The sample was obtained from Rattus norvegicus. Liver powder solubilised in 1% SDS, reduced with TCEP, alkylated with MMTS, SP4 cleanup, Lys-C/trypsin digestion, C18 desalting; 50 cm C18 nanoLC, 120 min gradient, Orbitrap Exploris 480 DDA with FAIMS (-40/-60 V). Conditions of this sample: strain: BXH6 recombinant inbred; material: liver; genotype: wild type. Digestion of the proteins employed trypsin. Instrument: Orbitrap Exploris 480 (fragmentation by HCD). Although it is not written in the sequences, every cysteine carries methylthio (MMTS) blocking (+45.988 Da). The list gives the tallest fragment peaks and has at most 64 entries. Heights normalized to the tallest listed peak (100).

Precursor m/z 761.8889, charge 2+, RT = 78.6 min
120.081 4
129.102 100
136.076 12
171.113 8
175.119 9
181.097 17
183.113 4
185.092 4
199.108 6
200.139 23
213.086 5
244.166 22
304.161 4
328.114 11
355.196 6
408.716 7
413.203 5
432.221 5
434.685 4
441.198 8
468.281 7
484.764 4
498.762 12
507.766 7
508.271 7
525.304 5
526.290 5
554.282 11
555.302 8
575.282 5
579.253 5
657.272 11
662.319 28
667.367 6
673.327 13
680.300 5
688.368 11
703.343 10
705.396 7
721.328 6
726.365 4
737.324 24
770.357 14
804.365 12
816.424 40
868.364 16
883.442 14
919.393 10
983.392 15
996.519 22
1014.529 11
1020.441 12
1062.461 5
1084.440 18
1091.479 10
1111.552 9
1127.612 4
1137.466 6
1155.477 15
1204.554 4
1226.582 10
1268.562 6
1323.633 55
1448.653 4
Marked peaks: 244.166 y2, 508.271 y4, 657.272 y5, 770.357 y6, 883.442 y7, 996.519 y8, 498.762 y8++, 1111.552 y9, 1226.582 y10, 1323.633 y11, 662.319 y11++, 726.365 y12++, 200.139 b2, 129.102 y1-H2O, 183.113 b2-NH3, 328.114 int PDD, 441.198 int PDDL, 554.282 int PDDLL, 667.367 int PDDLLI, 136.076 imm Y
What it could be:
1. AKPDDLLICTYPK, probability 99%
Modified residues: only the fixed ones; Calculated monoisotopic mass: 1521.7571 Da; Precursor mass error: +4.0 ppm; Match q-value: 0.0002
Further peaks fit a co-eluting peptide: IPSAVGYQPTLATDMGTM(+15.99)QER (3+), giving 175.119 y1, 304.161 y2, 432.221 y3, 468.281 b5, 525.304 b6, 579.253 y4, 680.300 y5, 688.368 b7, 737.324 y6, 816.424 b8, 868.364 y7, 983.392 y8, 1014.529 b10, 1084.440 y9, 1127.612 b11, 1155.477 y10, 1268.562 y11